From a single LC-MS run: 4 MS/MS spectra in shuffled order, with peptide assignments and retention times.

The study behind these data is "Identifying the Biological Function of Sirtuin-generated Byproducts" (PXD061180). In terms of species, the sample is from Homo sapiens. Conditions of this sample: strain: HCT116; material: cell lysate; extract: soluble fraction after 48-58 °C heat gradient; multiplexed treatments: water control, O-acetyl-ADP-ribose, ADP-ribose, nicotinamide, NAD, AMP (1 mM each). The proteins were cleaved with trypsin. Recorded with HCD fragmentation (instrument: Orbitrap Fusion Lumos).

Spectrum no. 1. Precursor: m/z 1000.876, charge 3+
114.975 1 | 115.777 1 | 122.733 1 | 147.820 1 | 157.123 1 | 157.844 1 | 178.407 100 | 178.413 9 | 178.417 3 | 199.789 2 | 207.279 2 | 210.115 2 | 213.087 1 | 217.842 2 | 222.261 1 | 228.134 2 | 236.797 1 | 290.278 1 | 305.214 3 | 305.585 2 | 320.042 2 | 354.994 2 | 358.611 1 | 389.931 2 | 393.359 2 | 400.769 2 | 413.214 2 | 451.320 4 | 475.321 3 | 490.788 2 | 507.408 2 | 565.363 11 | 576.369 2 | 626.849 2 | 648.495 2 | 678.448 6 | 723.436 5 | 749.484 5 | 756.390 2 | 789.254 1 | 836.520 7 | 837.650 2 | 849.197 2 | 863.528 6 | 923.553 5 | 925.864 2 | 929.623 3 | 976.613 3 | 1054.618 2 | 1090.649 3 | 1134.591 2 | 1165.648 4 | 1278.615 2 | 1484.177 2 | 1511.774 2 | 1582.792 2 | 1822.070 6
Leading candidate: [TMTpro]-GITFLSGGQSEEEASINLNAINK[TMTpro]
Confidence in the match: confident
Marked peaks:
305.214  intact tag
413.214  int. NLNA
451.320  y1
475.321  b2
565.363  y2
576.369  b3
678.448  y3
723.436  b4
749.484  y4
836.520  b5
863.528  y5
923.553  b6
976.613  y6
1090.649  y7
1165.648  b9
RT (min): 90.0

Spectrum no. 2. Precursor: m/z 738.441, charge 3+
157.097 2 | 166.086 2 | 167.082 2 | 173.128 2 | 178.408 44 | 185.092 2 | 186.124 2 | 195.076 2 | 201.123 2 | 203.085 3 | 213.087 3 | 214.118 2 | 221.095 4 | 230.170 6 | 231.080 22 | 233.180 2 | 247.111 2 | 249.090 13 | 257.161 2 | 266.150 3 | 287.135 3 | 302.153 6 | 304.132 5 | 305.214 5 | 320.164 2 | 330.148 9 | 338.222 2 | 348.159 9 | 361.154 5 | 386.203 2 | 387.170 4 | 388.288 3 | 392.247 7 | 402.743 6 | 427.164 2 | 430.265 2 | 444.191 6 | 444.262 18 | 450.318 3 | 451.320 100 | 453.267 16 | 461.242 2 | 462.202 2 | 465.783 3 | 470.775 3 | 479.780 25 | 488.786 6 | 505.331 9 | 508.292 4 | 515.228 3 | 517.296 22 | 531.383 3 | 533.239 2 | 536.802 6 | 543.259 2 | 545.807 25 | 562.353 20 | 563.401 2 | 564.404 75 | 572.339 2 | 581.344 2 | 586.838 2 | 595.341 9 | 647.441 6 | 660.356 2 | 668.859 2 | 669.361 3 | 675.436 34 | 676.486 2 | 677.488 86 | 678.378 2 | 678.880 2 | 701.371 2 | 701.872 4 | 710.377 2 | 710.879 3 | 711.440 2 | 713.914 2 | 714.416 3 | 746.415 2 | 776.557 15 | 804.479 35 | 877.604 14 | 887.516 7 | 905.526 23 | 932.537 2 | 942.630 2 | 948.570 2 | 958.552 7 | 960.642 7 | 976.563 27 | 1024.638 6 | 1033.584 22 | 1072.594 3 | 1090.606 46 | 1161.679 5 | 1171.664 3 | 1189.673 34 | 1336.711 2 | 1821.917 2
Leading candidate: [TMTpro]-SLGIETAGGVM[Oxidation]TVLIK[TMTpro]
Confidence in the match: confident
Marked peaks:
157.097  int. GV
173.128  int. TV-CO
201.123  int. TV
214.118  int. GGV
221.095  int. M[Oxidation]T-CO
231.080  int. M[Oxidation]T-H2O
247.111  int. VM[Oxidation]
249.090  int. M[Oxidation]T
287.135  int. TAGG
304.132  int. GVM[Oxidation]
305.214  intact tag
330.148  int. VM[Oxidation]T-H2O
348.159  int. VM[Oxidation]T
361.154  int. GGVM[Oxidation]
392.247  b1
451.320  y1
461.242  int. M[Oxidation]TVL
505.331  b2
562.353  b3
564.404  y2
647.441  a4
675.436  b4
677.488  y3
776.557  y4
804.479  b5
877.604  y5
887.516  b6-H2O
905.526  b6
948.570  a7
958.552  b7-H2O
960.642  y6-CH4SO
976.563  b7
1024.638  y6
1033.584  b8
1072.594  b9-H2O
1090.606  b9
1161.679  a10
1171.664  b10-H2O
1189.673  b10
1336.711  b11
RT (min): 80.7

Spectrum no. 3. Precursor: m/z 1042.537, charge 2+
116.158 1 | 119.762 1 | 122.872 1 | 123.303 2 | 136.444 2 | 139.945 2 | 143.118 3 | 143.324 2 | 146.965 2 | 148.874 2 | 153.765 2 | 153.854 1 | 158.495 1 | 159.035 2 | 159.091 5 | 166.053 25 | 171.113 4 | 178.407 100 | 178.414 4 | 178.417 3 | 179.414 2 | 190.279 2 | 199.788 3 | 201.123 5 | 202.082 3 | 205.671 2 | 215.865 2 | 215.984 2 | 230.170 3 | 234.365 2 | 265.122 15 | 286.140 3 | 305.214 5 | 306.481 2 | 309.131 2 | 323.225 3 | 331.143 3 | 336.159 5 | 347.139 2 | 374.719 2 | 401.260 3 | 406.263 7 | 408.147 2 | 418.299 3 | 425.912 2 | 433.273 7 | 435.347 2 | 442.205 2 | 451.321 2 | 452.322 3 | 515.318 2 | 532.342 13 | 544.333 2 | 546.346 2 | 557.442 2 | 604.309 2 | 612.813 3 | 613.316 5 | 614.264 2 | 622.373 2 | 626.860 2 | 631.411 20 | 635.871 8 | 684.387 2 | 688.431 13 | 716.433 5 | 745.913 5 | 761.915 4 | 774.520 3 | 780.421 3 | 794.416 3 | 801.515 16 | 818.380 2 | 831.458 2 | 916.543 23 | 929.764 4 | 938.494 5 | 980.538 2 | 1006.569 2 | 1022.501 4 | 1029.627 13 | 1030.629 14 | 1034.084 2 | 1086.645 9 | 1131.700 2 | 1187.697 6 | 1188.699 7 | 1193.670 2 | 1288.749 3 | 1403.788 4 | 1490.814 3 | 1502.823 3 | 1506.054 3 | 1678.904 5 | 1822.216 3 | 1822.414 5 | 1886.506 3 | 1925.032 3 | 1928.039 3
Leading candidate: [TMTpro]-GAVVGIDLGTTNSC[Carbamidomethyl]VAVM[Oxidation]
Confidence in the match: confident
Marked peaks:
166.053  y1
201.123  y2-CH4SO
265.122  y2
286.140  int. GID
305.214  intact tag
331.143  int. C[Carbamidomethyl]VA
336.159  y3
347.139  int. SC[Carbamidomethyl]V
433.273  b2
532.342  b3
631.411  b4
688.431  b5
801.515  b6
916.543  b7
1029.627  b8
1030.629  b8 iso1
1086.645  b9
1187.697  b10
1188.699  b10 iso1
1288.749  b11
RT (min): 68.3

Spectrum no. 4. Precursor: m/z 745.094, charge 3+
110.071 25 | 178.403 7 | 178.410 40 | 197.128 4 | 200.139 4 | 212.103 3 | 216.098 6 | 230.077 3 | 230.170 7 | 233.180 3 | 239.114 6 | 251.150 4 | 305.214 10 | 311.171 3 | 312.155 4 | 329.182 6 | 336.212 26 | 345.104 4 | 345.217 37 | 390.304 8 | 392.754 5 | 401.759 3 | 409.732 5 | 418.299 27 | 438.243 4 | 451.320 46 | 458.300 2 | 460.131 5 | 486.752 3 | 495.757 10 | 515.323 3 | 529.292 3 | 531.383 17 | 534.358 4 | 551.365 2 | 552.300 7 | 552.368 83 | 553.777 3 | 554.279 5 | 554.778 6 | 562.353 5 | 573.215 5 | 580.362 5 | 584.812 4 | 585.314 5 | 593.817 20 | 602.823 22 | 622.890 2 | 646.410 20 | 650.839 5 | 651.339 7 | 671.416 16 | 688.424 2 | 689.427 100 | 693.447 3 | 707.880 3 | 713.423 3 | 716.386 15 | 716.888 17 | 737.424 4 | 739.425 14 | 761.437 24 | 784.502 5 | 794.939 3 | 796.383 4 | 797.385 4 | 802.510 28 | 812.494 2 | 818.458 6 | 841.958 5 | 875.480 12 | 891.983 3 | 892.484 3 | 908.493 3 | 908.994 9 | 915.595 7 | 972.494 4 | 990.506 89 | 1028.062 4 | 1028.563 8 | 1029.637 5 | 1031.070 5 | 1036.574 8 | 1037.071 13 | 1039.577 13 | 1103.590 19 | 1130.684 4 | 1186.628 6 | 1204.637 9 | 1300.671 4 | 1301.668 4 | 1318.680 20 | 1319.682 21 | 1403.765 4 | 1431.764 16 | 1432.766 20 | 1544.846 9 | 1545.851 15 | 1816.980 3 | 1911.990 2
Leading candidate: [TMTpro]-ILDDGGDLTNLIHTK[TMTpro]
Confidence in the match: confident
Marked peaks:
110.071  imm. H
216.098  int. TN
230.077  int. DGG
239.114  int. HT
251.150  int. IH
305.214  intact tag
311.171  int. LTN-H2O
329.182  int. LTN
336.212  y3-H2O(2+)
345.104  int. DDGG
345.217  y3(2+)
390.304  a1
392.754  y4-H2O(2+)
401.759  y4(2+)
418.299  b1
451.320  y1
458.300  y5(2+)
515.323  y6(2+)
531.383  b2
534.358  y2-H2O
552.368  y2
646.410  b3
671.416  y3-H2O
689.427  y3
739.425  prec-NH3(3+)
761.437  b4
784.502  y4-H2O
802.510  y4
818.458  b5
875.480  b6
891.983  b14(2+)
892.484  b14(2+) iso1
908.493  y14(2+)
915.595  y5
972.494  b7-H2O
990.506  b7
1029.637  y6
1103.590  b8
1130.684  y7
1186.628  b9-H2O
1204.637  b9
1300.671  b10-H2O
1301.668  b10-H2O iso1
1318.680  b10
1319.682  b10 iso1
1403.765  a11
1431.764  b11
1432.766  b11 iso1
1544.846  b12
1545.851  b12 iso1
RT (min): 81.1